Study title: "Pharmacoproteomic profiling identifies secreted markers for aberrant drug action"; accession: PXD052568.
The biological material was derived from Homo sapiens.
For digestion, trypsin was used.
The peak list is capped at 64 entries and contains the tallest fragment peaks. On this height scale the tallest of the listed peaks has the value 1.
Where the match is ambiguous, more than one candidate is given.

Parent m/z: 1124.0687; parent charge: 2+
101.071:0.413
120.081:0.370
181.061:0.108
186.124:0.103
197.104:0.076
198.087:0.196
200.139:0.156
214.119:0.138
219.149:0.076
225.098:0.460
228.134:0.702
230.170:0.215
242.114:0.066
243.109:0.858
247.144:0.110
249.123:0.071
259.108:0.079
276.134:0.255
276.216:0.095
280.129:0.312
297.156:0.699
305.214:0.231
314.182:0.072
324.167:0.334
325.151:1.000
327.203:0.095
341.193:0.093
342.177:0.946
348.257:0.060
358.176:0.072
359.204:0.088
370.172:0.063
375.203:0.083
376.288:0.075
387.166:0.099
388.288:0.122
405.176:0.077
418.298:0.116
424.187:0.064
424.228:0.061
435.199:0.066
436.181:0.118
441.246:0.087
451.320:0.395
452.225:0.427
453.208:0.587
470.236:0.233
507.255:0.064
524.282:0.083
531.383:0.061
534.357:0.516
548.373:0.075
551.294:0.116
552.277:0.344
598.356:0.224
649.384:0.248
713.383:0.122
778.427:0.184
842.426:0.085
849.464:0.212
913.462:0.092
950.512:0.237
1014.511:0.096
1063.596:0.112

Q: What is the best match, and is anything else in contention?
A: QNVQVFEFQLTAEDM[Oxidation]K[TMTpro]
Confidence in the match: confident

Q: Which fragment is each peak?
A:
325.15: b3-NH3
342.18: b3
243.11: b2
228.13: int(VQ)
453.21: b4-NH3
534.36: y2-CH4SO
225.10: b2-H2O
452.23: b4-H2O
101.07: a1
451.32: y1
120.08: imm(F)
552.28: b5-NH3
324.17: b3-H2O
276.13: int(FQ)
649.38: y3-CH4SO
950.51: y6-CH4SO
470.24: b4
305.21: cleaved tag
598.36: y2
849.46: y5-CH4SO
778.43: y4-CH4SO
200.14: int(VQ-CO)
214.12: int(NV)
713.38: y3
551.29: b5-H2O
1063.60: y7-CH4SO
247.14: int(VF)
186.12: int(NV-CO)
387.17: int(EFQ-H2O)
1014.51: y6
327.20: int(VQV)
913.46: y5
441.25: int(NVQV)
842.43: y4
375.20: int(QVF)
405.18: int(EFQ)
219.15: int(VF-CO)
314.18: a3
424.19: int(FEF)